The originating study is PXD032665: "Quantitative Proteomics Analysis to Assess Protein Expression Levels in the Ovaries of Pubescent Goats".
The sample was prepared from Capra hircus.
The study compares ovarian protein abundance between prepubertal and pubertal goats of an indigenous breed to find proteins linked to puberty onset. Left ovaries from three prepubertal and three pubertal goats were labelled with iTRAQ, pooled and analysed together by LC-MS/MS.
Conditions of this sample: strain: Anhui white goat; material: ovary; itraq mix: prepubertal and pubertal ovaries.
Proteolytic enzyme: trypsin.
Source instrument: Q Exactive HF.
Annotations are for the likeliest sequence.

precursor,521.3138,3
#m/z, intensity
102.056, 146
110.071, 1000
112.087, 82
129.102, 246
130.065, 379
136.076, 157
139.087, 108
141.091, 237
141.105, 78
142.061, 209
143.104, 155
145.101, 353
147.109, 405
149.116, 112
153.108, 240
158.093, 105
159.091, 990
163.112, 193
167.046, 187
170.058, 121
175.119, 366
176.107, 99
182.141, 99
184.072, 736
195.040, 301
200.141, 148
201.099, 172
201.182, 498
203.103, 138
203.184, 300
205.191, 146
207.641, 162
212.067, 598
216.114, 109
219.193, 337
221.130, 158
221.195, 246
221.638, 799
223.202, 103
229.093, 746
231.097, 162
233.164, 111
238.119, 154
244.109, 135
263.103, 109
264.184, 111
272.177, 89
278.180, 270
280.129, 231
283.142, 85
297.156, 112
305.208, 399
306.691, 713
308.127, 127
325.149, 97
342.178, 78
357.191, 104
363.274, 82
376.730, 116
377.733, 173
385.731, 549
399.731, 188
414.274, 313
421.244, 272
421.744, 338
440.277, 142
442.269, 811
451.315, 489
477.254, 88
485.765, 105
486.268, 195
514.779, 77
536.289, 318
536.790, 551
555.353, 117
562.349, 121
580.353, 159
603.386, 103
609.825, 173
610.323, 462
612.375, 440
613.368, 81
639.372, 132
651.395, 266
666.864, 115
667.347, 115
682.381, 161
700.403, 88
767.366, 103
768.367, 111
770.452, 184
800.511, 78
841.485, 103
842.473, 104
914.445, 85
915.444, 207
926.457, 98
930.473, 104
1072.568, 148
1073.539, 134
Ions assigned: 451.315 y1 +K[+304.2054], 580.353 y2 +E, 651.395 y3 +A, 442.269 b1 +[+304.2054]-H, 221.638 b1++, 555.353 b2 +L, 278.180 b2++, 612.375 b3 +G, 306.691 b3++, 399.731 b4++ +W, 562.349 y2-H2O, 414.274 a1, 357.191 internal LGW, 102.056 imm E, 110.071 imm H, 159.091 imm W, 305.208 whole tag
Peptide call: [+304.2054]-HLGWLAEK[+304.2054]
Estimated confidence: 99%
PTMs: an iTRAQ 8-plex tag on the N-terminus and an iTRAQ 8-plex tag on K8 | Calculated monoisotopic mass: 1560.9238 Da | Error: -2.7 ppm | Bond coverage: 7 of 7 | Observed mass: 1560.920 Da | Stretches of unproven order: none